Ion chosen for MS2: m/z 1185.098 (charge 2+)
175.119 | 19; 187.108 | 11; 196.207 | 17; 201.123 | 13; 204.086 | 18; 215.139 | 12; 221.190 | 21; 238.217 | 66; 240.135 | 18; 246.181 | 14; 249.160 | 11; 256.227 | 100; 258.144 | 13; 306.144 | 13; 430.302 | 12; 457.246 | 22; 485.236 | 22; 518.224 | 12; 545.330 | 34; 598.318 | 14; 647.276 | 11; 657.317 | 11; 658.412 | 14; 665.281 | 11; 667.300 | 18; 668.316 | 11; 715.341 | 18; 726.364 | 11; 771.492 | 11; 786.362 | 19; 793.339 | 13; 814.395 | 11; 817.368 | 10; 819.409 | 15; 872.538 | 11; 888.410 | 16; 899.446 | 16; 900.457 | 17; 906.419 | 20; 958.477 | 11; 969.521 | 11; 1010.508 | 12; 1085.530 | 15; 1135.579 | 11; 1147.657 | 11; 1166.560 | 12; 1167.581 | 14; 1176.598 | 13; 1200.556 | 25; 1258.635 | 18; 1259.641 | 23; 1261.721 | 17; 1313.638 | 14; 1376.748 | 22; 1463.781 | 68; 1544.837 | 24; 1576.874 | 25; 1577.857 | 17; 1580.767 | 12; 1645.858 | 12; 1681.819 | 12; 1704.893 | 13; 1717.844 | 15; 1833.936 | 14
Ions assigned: 246.181 [y2], 430.302 [y4], 545.330 [y5], 658.412 [y6], 771.492 [y7], 872.538 [y8], 1147.657 [y10], 1261.721 [y11], 1376.748 [y12], 1463.781 [y13], 1576.874 [y14], 1704.893 [y15], 1833.936 [y16], 306.144 [b3], 665.281 [b6], 793.339 [b7], 906.419 [b8], 518.224 [b5-18], 647.276 [b6-18], 888.410 [b8-18], 1176.598 [parent-17(2+)]
Leading candidate: ASFTEEQLSDNFQTLIDAIVK (0.99)
Mods: none
Molecular formula: C105H165N25O37
Explained intensity: 32%
Bond coverage: 14 of 20
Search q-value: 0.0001

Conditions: Proteolysis was carried out with trypsin.